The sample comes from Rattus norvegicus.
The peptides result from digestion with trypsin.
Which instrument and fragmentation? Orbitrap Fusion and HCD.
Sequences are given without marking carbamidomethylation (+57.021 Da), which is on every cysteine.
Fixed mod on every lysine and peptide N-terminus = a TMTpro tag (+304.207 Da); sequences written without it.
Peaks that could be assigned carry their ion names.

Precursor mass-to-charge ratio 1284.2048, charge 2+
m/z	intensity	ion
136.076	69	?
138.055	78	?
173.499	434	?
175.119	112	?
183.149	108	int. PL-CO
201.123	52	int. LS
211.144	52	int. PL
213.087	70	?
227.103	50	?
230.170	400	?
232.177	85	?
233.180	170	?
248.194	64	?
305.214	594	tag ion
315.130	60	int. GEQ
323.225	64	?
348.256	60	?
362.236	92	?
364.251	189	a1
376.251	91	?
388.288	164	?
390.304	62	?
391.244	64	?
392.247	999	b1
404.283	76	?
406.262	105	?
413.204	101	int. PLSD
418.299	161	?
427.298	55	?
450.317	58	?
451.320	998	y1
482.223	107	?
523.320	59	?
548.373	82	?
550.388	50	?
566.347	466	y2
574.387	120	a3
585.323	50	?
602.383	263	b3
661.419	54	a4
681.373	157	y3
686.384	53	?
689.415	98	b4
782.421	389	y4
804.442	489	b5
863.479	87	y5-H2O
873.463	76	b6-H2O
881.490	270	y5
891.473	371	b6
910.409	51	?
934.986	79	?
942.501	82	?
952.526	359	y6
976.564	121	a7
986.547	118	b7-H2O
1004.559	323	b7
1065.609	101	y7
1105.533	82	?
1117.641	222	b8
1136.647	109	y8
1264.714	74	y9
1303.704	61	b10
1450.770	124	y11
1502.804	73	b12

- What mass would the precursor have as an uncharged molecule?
  2566.395 Da, found by subtracting 1.00728 from the m/z and multiplying the difference by 2.

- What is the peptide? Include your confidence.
  - SPLSDSILGEQALAVTDDK, probability 99%

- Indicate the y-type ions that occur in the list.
  y1, y2, y3, y4, y5, y6, y7, y8, y9 and y11.

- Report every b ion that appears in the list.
  b1, b3, b4, b5, b6, b7, b8, b10 and b12.

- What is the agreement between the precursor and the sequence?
  The calculated value is m/z 1284.2066, and the resulting error is -1.4 ppm.